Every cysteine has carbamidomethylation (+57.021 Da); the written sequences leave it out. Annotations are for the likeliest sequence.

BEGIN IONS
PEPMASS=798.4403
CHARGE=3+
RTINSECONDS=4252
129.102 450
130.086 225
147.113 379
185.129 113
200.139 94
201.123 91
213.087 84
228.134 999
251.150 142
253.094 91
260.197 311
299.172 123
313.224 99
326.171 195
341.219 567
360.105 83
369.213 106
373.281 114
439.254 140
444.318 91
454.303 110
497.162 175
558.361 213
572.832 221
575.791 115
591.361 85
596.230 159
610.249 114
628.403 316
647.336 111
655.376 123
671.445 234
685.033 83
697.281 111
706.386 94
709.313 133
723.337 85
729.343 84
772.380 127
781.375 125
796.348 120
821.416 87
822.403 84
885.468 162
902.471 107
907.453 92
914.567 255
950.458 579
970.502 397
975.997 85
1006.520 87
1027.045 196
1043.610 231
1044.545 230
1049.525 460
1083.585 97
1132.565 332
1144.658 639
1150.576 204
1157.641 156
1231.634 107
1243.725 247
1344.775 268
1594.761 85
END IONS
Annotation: 129.102 -> y1-H2O, 130.086 -> y1-NH3, 147.113 -> y1, 185.129 -> internal AL, 200.139 -> a2, 201.123 -> internal VT, 228.134 -> b2, 251.150 -> internal LH, 253.094 -> internal HD, 260.197 -> y2, 299.172 -> internal INA, 313.224 -> a3, 341.219 -> b3, 360.105 -> internal DDE, 373.281 -> y3, 444.318 -> y4, 454.303 -> b4, 497.162 -> internal HDDE, 558.361 -> y5, 572.832 -> y10^2+, 575.791 -> b10^2+, 591.361 -> b5, 671.445 -> y6, 685.033 -> y18^3+, 706.386 -> b6, 821.416 -> b7, 914.567 -> y8, 950.458 -> b8, 970.502 -> y17^2+, 1027.045 -> y18^2+, 1043.610 -> y9, 1049.525 -> b9, 1083.585 -> y19^2+, 1132.565 -> b10-H2O, 1144.658 -> y10, 1150.576 -> b10, 1231.634 -> b11-H2O, 1243.725 -> y11, 1344.775 -> y12, 1594.761 -> b14
Possible peptides:
* (carb)-ALILHDDEVTVTEDKINALIK	very strong, 99%
Modified residues: carbamylation on the N-terminus
Formula: C105H177N27O36
Error: +5.9 ppm
Share of listed intensity explained: 75%
Protein's organism: Homo sapiens
Observed mass: 2392.299 Da
Order not shown by the fragments: A1-L2

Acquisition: The sample was prepared from Homo sapiens. Recorded for this sample: clinical group: histologically normal; time: adult; material: natural killer cells; extract: basic reversed-phase peptide fractionation; method: basic reversed-phase fractionation, LTQ Orbitrap Elite; fraction: 04. The experiment used HCD for fragmentation.